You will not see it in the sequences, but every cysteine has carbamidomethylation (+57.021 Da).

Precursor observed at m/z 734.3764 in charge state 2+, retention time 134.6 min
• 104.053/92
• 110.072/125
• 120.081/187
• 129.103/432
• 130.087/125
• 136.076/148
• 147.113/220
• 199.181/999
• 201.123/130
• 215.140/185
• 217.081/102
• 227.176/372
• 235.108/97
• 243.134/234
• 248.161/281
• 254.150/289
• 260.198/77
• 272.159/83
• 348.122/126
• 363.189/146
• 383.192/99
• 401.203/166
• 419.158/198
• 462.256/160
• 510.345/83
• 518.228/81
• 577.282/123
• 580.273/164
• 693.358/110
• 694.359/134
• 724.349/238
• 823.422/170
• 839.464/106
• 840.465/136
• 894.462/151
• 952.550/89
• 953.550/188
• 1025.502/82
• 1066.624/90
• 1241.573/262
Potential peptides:
  IITDMAVFDVDTK (99%)
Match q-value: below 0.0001; Source protein: Probable succinyl-CoA:3-ketoacid coenzyme A transferase, mitochondrial (C05C10.3, Q09450); Protein positions: 467-479; Taxon: Caenorhabditis elegans; Observed mass: 1466.738 Da; Residues the ladder does not order: T3-D4
Matched peaks:
199.18	a2
129.10	y1-H2O
227.18	b2
248.16	y2
1241.57	y11
724.35	y6
147.11	y1
419.16	TDMA internal
120.08	imm. F
215.14	IT internal
823.42	y7
462.26	y4
894.46	y8
363.19	y3
348.12	TDM internal
130.09	y1-NH3
577.28	y5
217.08	TD internal
104.05	imm. M
1025.50	y9

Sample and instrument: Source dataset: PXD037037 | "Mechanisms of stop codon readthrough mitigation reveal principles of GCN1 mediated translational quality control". The study covers Caenorhabditis elegans and Homo sapiens. Cleavage enzyme: trypsin. Spectra from Q Exactive HF, fragmentation method HCD.